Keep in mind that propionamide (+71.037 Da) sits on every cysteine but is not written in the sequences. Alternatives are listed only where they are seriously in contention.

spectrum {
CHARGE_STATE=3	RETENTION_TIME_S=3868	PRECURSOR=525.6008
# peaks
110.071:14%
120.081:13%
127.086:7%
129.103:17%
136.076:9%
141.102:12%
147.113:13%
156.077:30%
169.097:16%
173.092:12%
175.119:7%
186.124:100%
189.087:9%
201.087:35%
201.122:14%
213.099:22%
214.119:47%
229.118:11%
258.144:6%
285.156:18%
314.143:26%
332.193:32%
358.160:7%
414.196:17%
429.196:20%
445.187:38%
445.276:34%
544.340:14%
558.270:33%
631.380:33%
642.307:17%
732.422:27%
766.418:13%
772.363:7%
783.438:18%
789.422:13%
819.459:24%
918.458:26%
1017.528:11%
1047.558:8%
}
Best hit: KFLLDGDEVIMTGH
Chance of being right: 99%
PTMs: none; Molecular formula: C70H111N17O22S; Precursor mass error: -0.3 ppm; Explained intensity: 39%; Bond coverage: 7 of 13; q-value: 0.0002; Source protein: Fumarylacetoacetase (FAH, A5PKH3); Neutral mass: 1573.781 Da; Stretches of unproven order: K1-D7
Peaks accounted for:
ion	m/z
b3-H2O++	186.124
y4	445.187
y5	558.270
y1	156.077
y3	314.143
b8	918.458
y2	213.099
H immonium	110.071
b7	789.422
F immonium	120.081
b9	1017.528

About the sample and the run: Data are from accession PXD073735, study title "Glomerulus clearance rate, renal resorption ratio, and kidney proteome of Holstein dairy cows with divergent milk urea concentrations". The sample was taken from Bos taurus. Experimental condition: strain: German Holstein; material: kidney cortex and medulla; medium: total mixed ration, 15% crude protein. Proteins were digested with trypsin. Which instrument? Q Exactive HF.